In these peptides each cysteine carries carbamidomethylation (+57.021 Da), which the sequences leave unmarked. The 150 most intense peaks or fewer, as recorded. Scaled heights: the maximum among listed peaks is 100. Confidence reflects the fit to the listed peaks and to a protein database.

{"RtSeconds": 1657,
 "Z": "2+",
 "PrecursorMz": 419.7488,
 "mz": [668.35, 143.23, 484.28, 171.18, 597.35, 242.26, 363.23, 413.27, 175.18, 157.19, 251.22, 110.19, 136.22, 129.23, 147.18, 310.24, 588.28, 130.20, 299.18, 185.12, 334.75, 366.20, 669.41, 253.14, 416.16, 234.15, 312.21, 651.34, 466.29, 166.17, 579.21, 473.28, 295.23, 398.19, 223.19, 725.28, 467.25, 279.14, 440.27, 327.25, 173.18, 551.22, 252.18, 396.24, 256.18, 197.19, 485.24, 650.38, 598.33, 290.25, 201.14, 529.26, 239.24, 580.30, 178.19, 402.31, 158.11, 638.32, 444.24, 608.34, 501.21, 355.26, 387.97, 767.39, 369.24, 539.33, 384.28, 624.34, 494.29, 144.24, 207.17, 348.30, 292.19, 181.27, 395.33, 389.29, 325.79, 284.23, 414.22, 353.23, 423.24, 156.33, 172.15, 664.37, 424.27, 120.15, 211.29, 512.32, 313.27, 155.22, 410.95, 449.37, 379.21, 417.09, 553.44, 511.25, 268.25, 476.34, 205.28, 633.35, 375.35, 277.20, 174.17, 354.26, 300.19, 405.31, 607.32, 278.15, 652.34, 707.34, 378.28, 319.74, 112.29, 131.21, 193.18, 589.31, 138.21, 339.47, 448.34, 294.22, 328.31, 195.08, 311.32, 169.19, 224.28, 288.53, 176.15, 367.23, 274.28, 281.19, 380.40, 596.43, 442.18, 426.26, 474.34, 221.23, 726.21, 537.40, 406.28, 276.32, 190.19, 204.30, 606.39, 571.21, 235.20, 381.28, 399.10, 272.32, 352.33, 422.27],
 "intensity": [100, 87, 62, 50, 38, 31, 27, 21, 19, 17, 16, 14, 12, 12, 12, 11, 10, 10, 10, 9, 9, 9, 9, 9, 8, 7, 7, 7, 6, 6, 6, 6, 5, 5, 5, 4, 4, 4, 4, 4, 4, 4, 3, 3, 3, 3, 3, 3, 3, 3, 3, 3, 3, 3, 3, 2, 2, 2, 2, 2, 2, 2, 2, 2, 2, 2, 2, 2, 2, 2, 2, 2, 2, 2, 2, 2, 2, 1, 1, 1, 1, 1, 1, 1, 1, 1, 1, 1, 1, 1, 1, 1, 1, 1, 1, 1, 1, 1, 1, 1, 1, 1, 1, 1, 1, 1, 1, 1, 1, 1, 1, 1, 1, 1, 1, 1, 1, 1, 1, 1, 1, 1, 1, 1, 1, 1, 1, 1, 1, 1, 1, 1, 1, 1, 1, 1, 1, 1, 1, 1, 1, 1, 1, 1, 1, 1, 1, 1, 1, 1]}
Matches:
1. AVALATHR: 99%
Chemical formula: C36H63N13O10
Precursor mass error: +1.1 ppm
Source protein: Uncharacterized protein (SPN3US_0135, G5DEM8)
Taxon: Salmonella phage
Neutral mass: 837.483 Da
Labelled peaks:
110.19: immonium H
143.23: a2
157.19: y1-H2O
171.18: b2
175.18: y1
242.26: b3
295.23: y2-NH3
299.18: y5 2+
312.21: y2
327.25: a4
334.75: y6 2+
355.26: b4
396.24: y3-NH3
413.27: y3
414.22: y3 M+1
466.29: y4-H2O
484.28: y4
485.24: y4 M+1
597.35: y5
598.33: y5 M+1
650.38: y6-H2O
668.35: y6
669.41: y6 M+1

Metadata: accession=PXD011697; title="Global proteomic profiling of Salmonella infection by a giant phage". The sample under study is from Salmonella phage SPN3US. The sample: material: cells; medium: M9CA medium with glucose. The digest was prepared with trypsin. Instrument of acquisition: Orbitrap Fusion Lumos. Low-resolution MS/MS; allow 0.5 m/z on fragment masses.